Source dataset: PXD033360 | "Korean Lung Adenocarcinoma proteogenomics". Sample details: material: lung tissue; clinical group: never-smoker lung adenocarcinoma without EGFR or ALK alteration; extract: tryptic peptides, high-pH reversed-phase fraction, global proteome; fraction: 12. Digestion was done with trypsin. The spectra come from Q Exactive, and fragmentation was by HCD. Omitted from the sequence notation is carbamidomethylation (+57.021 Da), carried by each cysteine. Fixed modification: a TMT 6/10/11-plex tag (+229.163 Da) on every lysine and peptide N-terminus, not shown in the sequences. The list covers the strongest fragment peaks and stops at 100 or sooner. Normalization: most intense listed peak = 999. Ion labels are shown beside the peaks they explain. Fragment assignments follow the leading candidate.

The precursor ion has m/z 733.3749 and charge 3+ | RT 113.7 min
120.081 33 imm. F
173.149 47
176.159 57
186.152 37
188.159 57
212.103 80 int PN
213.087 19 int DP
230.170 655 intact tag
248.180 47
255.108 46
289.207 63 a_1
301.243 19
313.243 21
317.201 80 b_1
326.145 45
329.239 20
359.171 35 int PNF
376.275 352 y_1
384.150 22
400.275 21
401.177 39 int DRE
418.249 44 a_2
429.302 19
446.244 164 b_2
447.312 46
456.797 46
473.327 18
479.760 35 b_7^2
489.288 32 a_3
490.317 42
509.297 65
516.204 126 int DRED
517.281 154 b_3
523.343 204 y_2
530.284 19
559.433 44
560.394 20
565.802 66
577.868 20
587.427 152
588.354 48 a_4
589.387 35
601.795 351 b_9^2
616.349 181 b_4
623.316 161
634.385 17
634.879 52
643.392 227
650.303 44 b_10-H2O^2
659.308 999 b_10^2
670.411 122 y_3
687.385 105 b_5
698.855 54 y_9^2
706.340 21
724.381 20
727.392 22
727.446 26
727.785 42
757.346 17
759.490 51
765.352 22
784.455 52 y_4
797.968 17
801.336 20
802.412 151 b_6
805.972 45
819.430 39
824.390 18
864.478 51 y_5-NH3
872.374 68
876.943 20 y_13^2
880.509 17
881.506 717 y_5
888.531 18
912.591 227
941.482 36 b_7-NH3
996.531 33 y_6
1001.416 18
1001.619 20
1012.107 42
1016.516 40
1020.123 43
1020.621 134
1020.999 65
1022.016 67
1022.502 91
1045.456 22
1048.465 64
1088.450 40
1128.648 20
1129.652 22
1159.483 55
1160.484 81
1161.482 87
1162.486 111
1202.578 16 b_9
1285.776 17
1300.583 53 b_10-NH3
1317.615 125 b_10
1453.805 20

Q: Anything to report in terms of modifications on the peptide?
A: No, there is none to report.

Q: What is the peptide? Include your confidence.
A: SEAVADREDDPNFFK
Estimated probability: 99%

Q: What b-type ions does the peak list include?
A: b1, b2, b3, b4, b5, b6, b7, b9 and b10.

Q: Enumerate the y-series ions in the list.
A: y1, y2, y3, y4, y5, y6, y9 and y13.

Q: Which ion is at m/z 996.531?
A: You are looking at y_6 at m/z 996.531, which corresponds to the last 6 residues (DPNFFK), charge 1+.

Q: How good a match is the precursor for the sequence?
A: Expected m/z 733.3758; deviation -1.3 ppm.